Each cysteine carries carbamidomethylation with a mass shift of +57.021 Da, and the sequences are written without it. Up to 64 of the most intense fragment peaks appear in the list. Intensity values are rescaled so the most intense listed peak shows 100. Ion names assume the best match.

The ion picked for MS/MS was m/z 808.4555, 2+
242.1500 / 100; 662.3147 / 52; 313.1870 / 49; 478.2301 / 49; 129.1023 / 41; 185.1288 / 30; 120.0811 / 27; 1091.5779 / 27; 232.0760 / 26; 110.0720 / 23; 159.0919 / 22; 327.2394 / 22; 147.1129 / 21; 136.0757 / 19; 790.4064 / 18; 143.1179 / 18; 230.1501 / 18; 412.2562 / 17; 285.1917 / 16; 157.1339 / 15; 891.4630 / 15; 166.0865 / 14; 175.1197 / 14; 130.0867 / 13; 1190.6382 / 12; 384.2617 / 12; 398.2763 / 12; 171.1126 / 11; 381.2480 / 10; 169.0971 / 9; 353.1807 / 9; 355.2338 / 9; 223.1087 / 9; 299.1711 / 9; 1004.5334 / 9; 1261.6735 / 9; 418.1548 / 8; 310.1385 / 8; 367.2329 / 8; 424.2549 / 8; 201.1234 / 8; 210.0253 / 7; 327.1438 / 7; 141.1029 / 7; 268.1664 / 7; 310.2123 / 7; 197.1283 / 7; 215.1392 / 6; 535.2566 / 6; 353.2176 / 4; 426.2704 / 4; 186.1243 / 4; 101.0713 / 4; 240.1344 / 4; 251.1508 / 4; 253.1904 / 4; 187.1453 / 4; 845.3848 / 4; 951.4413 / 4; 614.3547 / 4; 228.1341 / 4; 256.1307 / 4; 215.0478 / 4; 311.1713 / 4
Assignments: y1 +F 166.0865 | y2 +G 223.1087 | y3 +S 310.1385 | y5 +PA 478.2301 | y7 +PS 662.3147 | y8 +K 790.4064 | y9 +T 891.4630 | y10 +L 1004.5334 | y11 +S 1091.5779 | y12 +V 1190.6382 | y13 +A 1261.6735 | b2 +IA 185.1288 | b3 +G 242.1500 | b4 +L 355.2338 | b5 +A 426.2704 | a2 157.1339 | a4 327.2394 | a5 398.2763 | PA-CO internal 141.1029 | GL-CO internal 143.1179 | PA internal 169.0971 | GL internal 171.1126 | LT-CO internal 187.1453 | LT-H2O internal 197.1283 | SL internal 201.1234 | LT internal 215.1392 | TK internal 230.1501 | SPA internal 256.1307 | KPS internal 313.1870 | PSPA internal 353.1807 | imm F 120.0811
Ranking:
* IAGLAVSLTKPSPASGF | 99%
Modifications: none | Precursor error: -1.0 ppm | Explained intensity: 63% | Cleavages seen: 13 of 16 | Species: Homo sapiens | Observed mass: 1614.896 Da

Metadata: organism=Homo sapiens. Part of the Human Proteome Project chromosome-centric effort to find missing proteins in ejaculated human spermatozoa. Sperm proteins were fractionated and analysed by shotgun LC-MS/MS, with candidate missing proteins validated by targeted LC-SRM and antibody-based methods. MS2 fragmentation method: HCD.